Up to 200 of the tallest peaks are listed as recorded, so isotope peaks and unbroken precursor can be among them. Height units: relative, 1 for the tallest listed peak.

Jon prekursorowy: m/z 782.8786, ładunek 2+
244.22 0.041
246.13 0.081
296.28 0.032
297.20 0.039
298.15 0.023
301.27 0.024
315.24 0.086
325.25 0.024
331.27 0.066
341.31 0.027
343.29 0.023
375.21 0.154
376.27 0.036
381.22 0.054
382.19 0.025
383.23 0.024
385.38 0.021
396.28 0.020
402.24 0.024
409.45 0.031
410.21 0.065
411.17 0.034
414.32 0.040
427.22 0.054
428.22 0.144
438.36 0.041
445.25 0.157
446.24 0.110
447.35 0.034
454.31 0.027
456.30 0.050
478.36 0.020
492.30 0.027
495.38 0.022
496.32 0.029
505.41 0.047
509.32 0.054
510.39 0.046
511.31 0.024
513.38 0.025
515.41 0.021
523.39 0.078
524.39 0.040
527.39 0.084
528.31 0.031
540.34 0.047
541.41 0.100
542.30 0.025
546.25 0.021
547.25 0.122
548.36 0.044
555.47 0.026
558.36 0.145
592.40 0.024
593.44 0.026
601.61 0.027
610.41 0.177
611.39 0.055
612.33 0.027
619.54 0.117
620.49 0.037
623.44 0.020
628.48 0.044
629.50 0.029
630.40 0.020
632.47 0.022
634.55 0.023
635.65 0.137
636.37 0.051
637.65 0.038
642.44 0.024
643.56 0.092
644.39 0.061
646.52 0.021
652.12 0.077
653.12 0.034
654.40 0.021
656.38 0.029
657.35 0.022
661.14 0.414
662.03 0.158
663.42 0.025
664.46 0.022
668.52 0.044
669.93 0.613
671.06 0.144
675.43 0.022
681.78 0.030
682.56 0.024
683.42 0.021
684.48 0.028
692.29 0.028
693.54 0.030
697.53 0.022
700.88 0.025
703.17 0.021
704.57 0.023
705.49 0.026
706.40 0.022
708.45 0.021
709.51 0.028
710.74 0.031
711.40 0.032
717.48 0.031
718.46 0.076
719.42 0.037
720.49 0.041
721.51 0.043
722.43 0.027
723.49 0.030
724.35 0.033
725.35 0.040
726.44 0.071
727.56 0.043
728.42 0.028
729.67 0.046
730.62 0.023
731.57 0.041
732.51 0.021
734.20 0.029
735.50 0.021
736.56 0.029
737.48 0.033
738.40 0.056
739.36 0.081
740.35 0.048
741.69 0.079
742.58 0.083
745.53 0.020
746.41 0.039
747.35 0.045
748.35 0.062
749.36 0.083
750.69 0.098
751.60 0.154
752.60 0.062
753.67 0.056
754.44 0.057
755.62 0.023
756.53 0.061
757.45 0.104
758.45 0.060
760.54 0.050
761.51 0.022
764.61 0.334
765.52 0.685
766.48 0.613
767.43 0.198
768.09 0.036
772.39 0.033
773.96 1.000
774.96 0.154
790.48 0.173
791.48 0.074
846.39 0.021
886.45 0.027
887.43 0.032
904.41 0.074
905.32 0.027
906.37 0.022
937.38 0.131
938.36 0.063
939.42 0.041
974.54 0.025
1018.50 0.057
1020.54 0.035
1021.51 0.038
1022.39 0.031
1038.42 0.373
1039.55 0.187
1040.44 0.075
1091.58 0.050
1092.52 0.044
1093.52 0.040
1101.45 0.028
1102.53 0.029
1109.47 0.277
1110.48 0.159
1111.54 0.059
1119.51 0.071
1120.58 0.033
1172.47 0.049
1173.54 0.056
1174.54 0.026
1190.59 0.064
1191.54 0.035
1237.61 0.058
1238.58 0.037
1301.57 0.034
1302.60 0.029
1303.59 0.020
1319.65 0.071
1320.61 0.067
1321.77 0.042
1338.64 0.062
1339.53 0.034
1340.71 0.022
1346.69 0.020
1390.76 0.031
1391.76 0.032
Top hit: ILTQATM[Oxidation]ENTAEAR [confident]
Modifications: oxidation on M7
Chemical formula: C63H109N19O25S
Intensity explained: 40%
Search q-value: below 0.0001
Precursor neutral mass: 1563.743 Da
Assigned peaks: 246.13 [y2], 375.21 [y3], 376.27 [y3 13C], 428.22 [a4 or y4-H2O], 446.24 [y4], 447.35 [y4 13C], 456.30 [b4], 509.32 [b5-H2O], 527.39 [b5], 528.31 [b5 13C], 547.25 [y5], 548.36 [y5 13C], 610.41 [b6-H2O or y11-H2O(2+)], 619.54 [y11(2+)], 661.14 [y6], 662.03 [y6 13C], 669.93 [y12(2+)], 757.45 [b7-H2O], 758.45 [b7-H2O 13C], 773.96 [p-H2O(2+)], 790.48 [y7], 791.48 [y7 13C], 886.45 [b8-H2O], 887.43 [b8-NH3], 904.41 [b8], 905.32 [b8 13C], 937.38 [y8], 938.36 [y8 13C], 1018.50 [b9], 1038.42 [y9], 1039.55 [y9 13C], 1109.47 [y10], 1110.48 [y10 13C], 1119.51 [b10], 1120.58 [b10 13C], 1173.54 [b11-NH3], 1174.54 [b11-NH3 13C], 1190.59 [b11], 1191.54 [b11 13C], 1301.57 [b12-H2O], 1319.65 [b12]

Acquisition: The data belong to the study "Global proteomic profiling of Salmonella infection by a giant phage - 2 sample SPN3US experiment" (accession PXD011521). The study profiles the proteome of Salmonella enterica serovar Typhimurium cells infected with the giant phage SPN3US. It compares them with an uninfected culture at 20 minutes post infection. Each sample's gel lane was cut into six slices that were analysed separately. Protease: trypsin. MS used: LTQ Orbitrap Velos. The fragment scans are low resolution (about ±0.5 m/z).